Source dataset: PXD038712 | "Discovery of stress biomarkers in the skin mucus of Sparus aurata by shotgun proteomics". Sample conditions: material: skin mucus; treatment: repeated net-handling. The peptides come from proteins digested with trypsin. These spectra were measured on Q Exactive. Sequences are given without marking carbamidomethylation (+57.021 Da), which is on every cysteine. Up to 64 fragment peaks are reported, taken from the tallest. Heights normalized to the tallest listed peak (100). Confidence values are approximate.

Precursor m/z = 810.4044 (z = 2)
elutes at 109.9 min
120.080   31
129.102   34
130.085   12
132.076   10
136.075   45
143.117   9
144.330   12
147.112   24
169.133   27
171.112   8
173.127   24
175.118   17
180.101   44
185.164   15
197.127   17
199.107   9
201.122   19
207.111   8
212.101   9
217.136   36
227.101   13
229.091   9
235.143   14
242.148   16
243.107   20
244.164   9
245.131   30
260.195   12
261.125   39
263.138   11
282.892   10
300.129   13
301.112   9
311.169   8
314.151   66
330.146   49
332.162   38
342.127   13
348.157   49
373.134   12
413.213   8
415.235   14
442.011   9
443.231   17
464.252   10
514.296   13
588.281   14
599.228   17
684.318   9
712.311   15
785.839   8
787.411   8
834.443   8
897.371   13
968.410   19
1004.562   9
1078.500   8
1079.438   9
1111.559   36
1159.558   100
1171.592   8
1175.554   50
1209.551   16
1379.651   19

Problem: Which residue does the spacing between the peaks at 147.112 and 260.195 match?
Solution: Spacing 113.083 -> leucine or isoleucine (L/I), residue mass 113.084.

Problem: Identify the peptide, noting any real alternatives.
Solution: IMSIPEDEQIGM[+15.9949]LK [0.99]

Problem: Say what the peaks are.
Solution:
129.102 y1-H2O
130.085 y1-NH3
147.112 y1
217.136 a2
245.131 b2
260.195 y2
314.151 b3-H2O
332.162 b3
342.127 internal PED
373.134 internal DEQ
464.252 y4
588.281 y10++
599.228 internal PEDEQ
712.311 internal PEDEQI
1078.500 y9
1111.559 y10-CH4SO
1175.554 y10
Apparently also in the isolation window: NQGLLQAAEECFNK (2+), giving b2 243.107, b3 300.129, b4 413.213, y7 897.371, y8 968.410, y10 1209.551, y12 1379.651